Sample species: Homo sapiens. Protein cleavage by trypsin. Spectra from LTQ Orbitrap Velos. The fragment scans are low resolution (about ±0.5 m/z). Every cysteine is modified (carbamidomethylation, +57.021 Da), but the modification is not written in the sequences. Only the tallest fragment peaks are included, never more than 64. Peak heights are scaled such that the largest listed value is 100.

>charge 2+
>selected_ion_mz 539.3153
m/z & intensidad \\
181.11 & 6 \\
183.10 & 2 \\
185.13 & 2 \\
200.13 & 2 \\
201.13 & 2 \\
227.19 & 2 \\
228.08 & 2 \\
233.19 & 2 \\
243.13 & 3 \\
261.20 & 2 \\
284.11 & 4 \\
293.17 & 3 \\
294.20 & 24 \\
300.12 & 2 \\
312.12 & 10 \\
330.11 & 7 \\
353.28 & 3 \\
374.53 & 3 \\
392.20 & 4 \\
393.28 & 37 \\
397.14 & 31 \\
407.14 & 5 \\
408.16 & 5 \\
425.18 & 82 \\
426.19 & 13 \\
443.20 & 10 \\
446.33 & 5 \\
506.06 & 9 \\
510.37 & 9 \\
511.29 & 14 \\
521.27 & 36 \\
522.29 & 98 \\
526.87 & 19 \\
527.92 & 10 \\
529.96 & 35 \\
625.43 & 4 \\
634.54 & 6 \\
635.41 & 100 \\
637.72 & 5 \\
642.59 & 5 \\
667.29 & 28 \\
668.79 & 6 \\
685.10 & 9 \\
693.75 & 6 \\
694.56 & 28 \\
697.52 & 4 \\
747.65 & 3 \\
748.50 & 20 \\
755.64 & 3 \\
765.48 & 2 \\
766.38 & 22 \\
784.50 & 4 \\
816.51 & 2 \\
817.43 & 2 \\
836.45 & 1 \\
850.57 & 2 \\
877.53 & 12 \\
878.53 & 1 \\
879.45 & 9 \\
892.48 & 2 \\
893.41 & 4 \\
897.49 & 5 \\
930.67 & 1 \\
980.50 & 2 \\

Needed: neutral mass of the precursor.
1076.616 Da = 2 × (m/z − 1.00728).

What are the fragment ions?
181.11 → y1
294.20 → y2
393.28 → y3
522.29 → y4
635.41 → y5
748.50 → y6
877.53 → y7
201.13 → b2
330.11 → b3
443.20 → b4
784.50 → b7
897.49 → b8
183.10 → b2-H2O
312.12 → b3-H2O
425.18 → b4-H2O
667.29 → b6-H2O
766.38 → b7-H2O
879.45 → b8-H2O
529.96 → precursor-H2O 2+
426.19 → b4-H2O iso1
878.53 → y7 iso1

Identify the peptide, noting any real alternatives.
EAEILEVLR(+6) - 99%

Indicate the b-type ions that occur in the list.
b2, b3, b4, b7 and b8.

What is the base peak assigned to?
The ion y5 gives the peak at m/z 635.41; it corresponds to the last 5 residues (LEVLR), charge 1+.